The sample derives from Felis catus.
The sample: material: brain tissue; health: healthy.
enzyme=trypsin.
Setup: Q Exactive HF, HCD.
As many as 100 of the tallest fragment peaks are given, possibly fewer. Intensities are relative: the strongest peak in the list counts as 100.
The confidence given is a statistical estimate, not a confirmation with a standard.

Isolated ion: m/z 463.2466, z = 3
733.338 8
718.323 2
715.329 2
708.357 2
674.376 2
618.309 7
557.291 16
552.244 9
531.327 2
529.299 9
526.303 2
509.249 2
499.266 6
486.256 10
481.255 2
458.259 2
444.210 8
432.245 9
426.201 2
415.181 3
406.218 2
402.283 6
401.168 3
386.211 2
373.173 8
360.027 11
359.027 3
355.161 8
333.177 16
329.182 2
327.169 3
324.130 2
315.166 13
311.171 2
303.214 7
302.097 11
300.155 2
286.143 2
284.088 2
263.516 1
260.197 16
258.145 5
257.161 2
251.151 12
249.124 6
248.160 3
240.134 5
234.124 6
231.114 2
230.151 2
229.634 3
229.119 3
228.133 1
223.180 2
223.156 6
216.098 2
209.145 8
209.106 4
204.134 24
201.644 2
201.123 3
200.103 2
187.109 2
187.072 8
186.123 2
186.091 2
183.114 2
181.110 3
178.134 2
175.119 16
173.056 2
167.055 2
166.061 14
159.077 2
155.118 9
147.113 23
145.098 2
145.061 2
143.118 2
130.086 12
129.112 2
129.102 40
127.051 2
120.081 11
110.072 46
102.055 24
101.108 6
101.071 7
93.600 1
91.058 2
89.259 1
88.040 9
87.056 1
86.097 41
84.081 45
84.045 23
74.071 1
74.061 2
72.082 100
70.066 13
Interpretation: KEDIAVNGEVEGK
Estimated confidence: 0.99
Runners-up: -
Formula: C58H98N16O23; Precursor mass error: +13.6 ppm; Intensity explained: 59%; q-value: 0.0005; From protein: Neurofilament medium polypeptide (NEFM, A0ABI7YX24); Taxon: Felis catus
Identified fragments: immonium V 72.082 | y(1)(2+) 74.061 | immonium E-18 84.045 | immonium K-17 84.081 | immonium L/I 86.097 | immonium N 87.056 | immonium D 88.040 | a(1) 101.108 | immonium E 102.055 | y(1)-18 129.102 | y(1)-17 130.086 | y(1) 147.113 | y(2)-18 186.123 | y(2)-17 187.109 | y(2) 204.134 | a(2) 230.151 | b(2)-18 240.134 | b(2) 258.145 | internal DIA 300.155 | y(3)-18 315.166 | y(3) 333.177 | b(3)-18 355.161 | b(3) 373.173 | internal GEVE 415.181 | y(4) 432.245 | a(4) 458.259 | b(4) 486.256 | y(10)-18(2+) 499.266 | a(5) 529.299 | b(5) 557.291 | y(6) 618.309 | y(7)-17 715.329